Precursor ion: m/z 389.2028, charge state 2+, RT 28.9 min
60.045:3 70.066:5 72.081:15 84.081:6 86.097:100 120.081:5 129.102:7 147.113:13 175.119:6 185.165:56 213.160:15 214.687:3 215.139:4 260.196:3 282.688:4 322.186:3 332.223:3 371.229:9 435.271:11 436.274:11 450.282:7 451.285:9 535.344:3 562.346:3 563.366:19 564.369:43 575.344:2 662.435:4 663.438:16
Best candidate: SDSDLLK - probable
Formula: C32H56N8O14 | Mass error: -0.7 ppm | From protein: SWI/SNF-related matrix-associated actin-dependent regulator of chromatin subfamily A containing DEAD/H box 1 (Smarcad1, Q04692) | Precursor neutral mass: 776.391 Da | Residues whose order the peaks leave open: S1-D2, S3-L5
Peak annotations: [(147.113, "y1"), (260.196, "y2"), (575.344, "y5"), (129.102, "y1-H2O"), (60.045, "a1"), (84.081, "imm K-NH3"), (86.097, "imm L/I")]

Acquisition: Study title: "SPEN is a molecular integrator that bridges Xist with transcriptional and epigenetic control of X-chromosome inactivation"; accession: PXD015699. The sample analysed here came from Mus musculus. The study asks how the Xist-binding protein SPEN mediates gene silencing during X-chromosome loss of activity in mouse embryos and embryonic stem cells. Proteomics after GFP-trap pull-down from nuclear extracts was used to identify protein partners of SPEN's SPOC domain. Recorded for this sample: material: nuclear extract; extract: GFP-trap immunoprecipitate. Proteins were cut into peptides with trypsin. Instrument: Q Exactive HF-X (fragmentation by HCD).